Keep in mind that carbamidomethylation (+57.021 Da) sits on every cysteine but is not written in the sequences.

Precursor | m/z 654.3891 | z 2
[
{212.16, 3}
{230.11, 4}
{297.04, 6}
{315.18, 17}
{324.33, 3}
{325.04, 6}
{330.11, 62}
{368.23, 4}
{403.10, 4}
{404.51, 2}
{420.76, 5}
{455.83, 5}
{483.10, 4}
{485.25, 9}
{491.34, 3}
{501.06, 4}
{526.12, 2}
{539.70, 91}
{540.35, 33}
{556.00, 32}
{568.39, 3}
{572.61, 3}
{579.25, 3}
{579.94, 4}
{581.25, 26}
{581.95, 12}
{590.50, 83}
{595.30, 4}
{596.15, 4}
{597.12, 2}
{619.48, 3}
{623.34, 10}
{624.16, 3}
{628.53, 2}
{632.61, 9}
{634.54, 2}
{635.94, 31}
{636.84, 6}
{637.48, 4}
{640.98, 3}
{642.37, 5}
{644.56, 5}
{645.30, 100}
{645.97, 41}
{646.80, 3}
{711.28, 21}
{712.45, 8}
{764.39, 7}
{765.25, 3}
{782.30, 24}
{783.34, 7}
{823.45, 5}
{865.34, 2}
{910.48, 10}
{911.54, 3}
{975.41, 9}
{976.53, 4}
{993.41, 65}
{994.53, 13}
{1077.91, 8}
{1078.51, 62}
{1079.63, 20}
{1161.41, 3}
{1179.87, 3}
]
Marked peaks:
mz,ion
315.18,y3
485.25,y5
711.28,y7
782.30,y8
910.48,y9
455.83,y9²⁺
491.34,y10²⁺
1078.51,y11
539.70,y11²⁺
590.50,y12²⁺
230.11,b2
526.12,b5
823.45,b8
993.41,b10
297.04,y3-H2O
764.39,y8-H2O
212.16,b2-H2O
579.25,b6-H2O
975.41,b10-H2O
581.25,b12²⁺ or y12-H2O²⁺
645.30,parent-H2O²⁺
712.45,y7 iso1
783.34,y8 iso1
911.54,y9 iso1
994.53,b10 iso1
1079.63,y11 iso1
Putative IDs:
1) KTPAKAPEAVPAK (confidence 99%)
PTMs: none | Calculated mass: 1306.7609 Da | Explained intensity: 64% | Taxon: Akkermansia muciniphila | Residues whose order the peaks leave open: P7-E8, A9-V10, P11-K13

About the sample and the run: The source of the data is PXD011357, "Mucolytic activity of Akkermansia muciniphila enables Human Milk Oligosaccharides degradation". organism=Akkermansia muciniphila ATCC BAA-835. Experimental condition: strain: Muc T (ATCC BAA-835); material: cells; genotype: wild type; medium: basal medium with 0.5% purified mucin; time: 15 h. The sample was digested using trypsin. The measurements used LTQ Orbitrap as the mass spectrometer and CID for fragmentation. Expect fragment mass errors of up to 0.5 m/z.